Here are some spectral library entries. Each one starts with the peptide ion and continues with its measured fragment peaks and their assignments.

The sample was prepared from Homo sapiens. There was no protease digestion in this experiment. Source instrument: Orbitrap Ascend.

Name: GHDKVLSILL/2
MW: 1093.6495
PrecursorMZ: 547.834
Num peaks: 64
120.081 240
129.102 59
132.102 74 y1+
133.086 172
136.076 98
159.092 94
165.055 42
166.087 79
173.128 65
177.113 48
182.082 48
187.108 44
188.071 59
195.088 97 b2+
197.129 50
199.181 34
201.123 80
215.139 169
243.135 115
245.186 209 y2+
287.149 41
310.115 35 b3+
311.688 33
325.685 40 b6++
327.202 31
403.234 45
425.240 30
459.282 50
537.279 52 b5+
603.290 34
605.307 35
616.380 36
625.339 35
637.333 64
650.362 124 b6+
687.361 55
702.358 53
703.413 41
704.413 93
719.388 56 b7-H2O+
722.389 115
736.373 78
737.389 138 b7+
750.414 58
754.385 32
763.447 44
777.353 341
815.443 56
822.484 317 a8+
831.510 58
832.469 347 b8-H2O+
835.468 35
849.457 65
850.480 999 b8+
864.398 41
867.468 41
900.531 51
913.389 60
931.406 58
935.567 310 a9+
963.448 71
963.568 181 b9+
1076.460 83
1094.650 177
Certainty: 0.99

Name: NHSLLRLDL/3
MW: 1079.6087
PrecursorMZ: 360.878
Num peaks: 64
110.071 238 imm H
120.081 999
123.080 76
132.102 175 y1+
133.086 73
135.034 70
139.076 81
141.055 83
166.086 460
201.124 78
207.088 74
235.083 423 b2-NH3+
247.130 94 y2+
252.109 500 b2+
258.098 103
271.144 77
273.148 75
275.125 243
281.149 110
295.147 97
301.107 100
301.144 118
303.121 94
307.133 78
315.123 106
321.131 124 b3-H2O+
325.108 83
325.144 91
333.128 102
339.142 173 b3+
343.015 549
343.117 202
343.153 257
343.224 214
385.220 143 int RLD
396.777 204
403.230 70
423.236 76
434.213 110 b4-H2O+
449.235 130
452.226 125 b4+
453.318 77
470.308 95 int SLLR
475.266 108 b8++
476.201 248
498.305 202 y4-H2O+
516.314 293 y4+
561.290 142
571.275 81
589.285 891
611.391 254 y5-H2O+
626.437 113
629.399 173 y5+
651.329 143
674.374 98
679.465 113
698.419 992
702.368 357
721.401 191
721.561 122
817.469 196 b7-NH3+
835.478 296
914.468 395
932.497 330 b8-NH3+
Certainty: 0.99

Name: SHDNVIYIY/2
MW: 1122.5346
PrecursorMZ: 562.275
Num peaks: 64
119.049 46
120.081 489
123.044 47
136.076 592 imm Y
165.055 259
166.086 352
173.129 73
182.081 391 y1+
185.092 78
203.103 88
213.087 60
225.098 72 b2+
231.098 73
231.113 83
249.160 197
277.118 289
277.155 57 y2-H2O+
295.165 150 y2+
313.121 84
329.148 53 int DNV
339.108 45
340.126 46 b3+
397.214 47
406.219 67
417.131 45
454.170 80 b4+
462.237 44
486.183 110
488.176 65
495.186 151
525.242 68 a5+
531.175 64
549.315 48
553.236 415 b5+
597.301 125
615.312 49
624.176 52
638.327 83 a6+
649.296 59 b6-NH3+
666.320 999 b6+
682.390 89
710.385 216
716.300 67
722.216 82
728.395 259
785.419 53
791.415 82
793.421 99
794.414 135
801.387 128
811.442 368
812.361 157 b7-NH3+
829.374 798
830.387 192
854.259 54
893.481 63
912.477 105
930.488 47
938.482 64
940.475 416
942.468 291 b8+
958.483 806
999.294 203
1017.302 99
Certainty: 0.99

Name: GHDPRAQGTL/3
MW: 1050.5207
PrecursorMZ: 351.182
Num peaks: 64
110.071 175 imm H
122.071 76
129.102 102
132.102 159 y1+
136.076 58
150.066 47
155.118 58
166.086 76
171.149 173
173.129 195
175.119 114
178.061 232
195.088 676 b2+
230.999 48
253.093 130
254.162 92
275.077 195
283.163 104
292.104 304 b3-H2O+
310.115 565 b3+
311.468 47
315.139 58
333.178 221
345.155 55
381.686 128 b7++
423.176 51
425.263 80
453.257 162 int PRAQ
460.288 159
482.281 64
493.251 55
500.240 56
510.279 329 int PRAQG
527.306 88
548.293 171
565.318 51
566.306 68
567.298 67
567.338 61
583.332 346
588.382 106
593.316 325
611.325 191 int PRAQGT
616.334 60
649.390 73
703.407 162
717.382 108
724.411 107 y7-H2O+
784.348 61
786.450 199
788.419 999
819.386 223 b8+
850.443 258
852.417 206
885.515 162
887.487 366
892.438 77 a9+
902.419 123 b9-H2O+
905.378 121
920.434 108 b9+
949.512 196
951.487 76
962.401 420
1006.428 216
Certainty: 0.99

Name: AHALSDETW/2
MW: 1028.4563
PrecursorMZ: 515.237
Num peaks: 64
110.072 30 imm H
120.081 39
136.076 75
159.092 64 imm W
165.055 35
175.119 33
177.087 103
182.082 70
182.129 97
183.113 74
187.108 60
188.071 442
197.130 35
199.070 30
200.140 85
205.097 135 y1+
209.104 191 b2+
210.124 36
226.119 66
228.135 33
243.134 47
269.113 37
280.141 88 b3+
301.130 35
306.145 62 y2+
340.186 27
355.160 33
357.214 72
371.661 29
393.225 36 b4+
407.242 28
458.291 55
470.705 63
480.257 30 b5+
497.762 33
498.291 33
505.784 31
506.267 31
543.222 101
556.266 36
595.286 52 b6+
654.255 29
654.352 43
671.281 114
672.361 108
675.237 83
706.319 40 b7-H2O+
724.327 125 b7+
737.275 46
780.362 28
788.321 60
802.321 477
807.364 107 b8-H2O+
808.352 127
819.463 62
821.454 99
825.375 278 b8+
836.346 65
853.369 33
901.392 56
917.384 30
923.373 62
1011.438 999
1028.589 116
Certainty: 0.99

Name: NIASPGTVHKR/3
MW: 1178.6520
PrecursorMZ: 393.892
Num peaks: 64
110.071 100 imm H
115.087 25
124.373 23
129.102 95
136.076 79
141.102 39
149.023 148
151.029 67
155.082 43
155.118 69
156.882 26
175.119 123 y1+
177.381 23
183.113 67
194.794 21
199.108 232
200.140 282 a2+
207.732 24
210.905 31
213.246 21
218.008 26
226.119 29
227.103 83
228.135 33 b2+
232.107 52
238.118 31 int ASP-H2O
243.995 22
256.130 41 int ASP
258.099 32
265.119 28
275.126 89
291.143 26
299.046 206
303.215 37 y2+
328.180 45
336.195 42
337.186 124
349.208 49 y6++
361.220 39
362.189 25
382.874 21
388.731 86 y7-H2O++
399.208 28
440.273 105 y3+
447.268 33
447.694 31
467.769 32 y9-H2O++
476.771 50 y9++
539.343 62 y4+
543.328 33
560.352 639
561.299 76
576.309 62
640.389 72 y5+
673.366 47
679.398 38 y6-H2O+
689.394 639
697.414 213 y6+
699.377 42
750.425 91
786.449 627
794.468 999 y7+
881.493 98 y8+
1145.603 75
Certainty: 0.99